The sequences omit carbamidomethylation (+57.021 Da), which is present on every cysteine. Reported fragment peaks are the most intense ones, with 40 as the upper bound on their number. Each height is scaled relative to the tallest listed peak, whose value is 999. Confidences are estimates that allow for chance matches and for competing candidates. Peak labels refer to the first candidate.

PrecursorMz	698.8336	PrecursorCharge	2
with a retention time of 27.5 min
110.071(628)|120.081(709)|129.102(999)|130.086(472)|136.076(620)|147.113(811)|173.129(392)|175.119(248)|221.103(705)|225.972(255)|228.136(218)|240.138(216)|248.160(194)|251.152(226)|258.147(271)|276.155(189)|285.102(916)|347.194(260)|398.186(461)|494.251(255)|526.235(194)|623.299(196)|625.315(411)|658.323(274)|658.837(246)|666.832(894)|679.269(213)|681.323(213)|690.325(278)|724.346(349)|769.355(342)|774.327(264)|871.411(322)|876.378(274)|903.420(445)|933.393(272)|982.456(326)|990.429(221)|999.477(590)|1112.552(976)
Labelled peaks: 147.113 y1+; 276.155 y2+; 347.194 y3+; 494.251 y4+; 623.299 y5+; 724.346 y6+; 871.411 y7+; 999.477 y8+; 1112.552 y9+; 625.315 y10++; 285.102 b2+; 398.186 b3+; 526.235 b4+; 903.420 b7+; 129.102 y1-H2O+; 130.086 y1-NH3+; 258.147 y2-H2O+; 982.456 y8-NH3+; 221.103 b2-CH4SO+; 666.832 p-CH4SO++; 690.325 p-NH3++; 110.071 imm. H; 120.081 imm. F
Top hit: M(ox)HLQFTEFAEK, confident, 99%
Mods: oxidation on M1 | Molecular formula: C63H93N15O19S | Calculated monoisotopic mass: 1395.6493 Da | Error: +2.4 ppm | Explained intensity: 71% | Bond coverage: 10 of 10 | Observed mass: 1395.653 Da | Order taken from the database: none

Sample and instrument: Sample origin: Scophthalmus maximus. Sample conditions: material: liver lipid droplets; time: 48 hours post-injection; treatment: PBS injection (control). Cleavage enzyme: trypsin. The mass spectrometer used was Q Exactive HF, with HCD as the fragmentation method.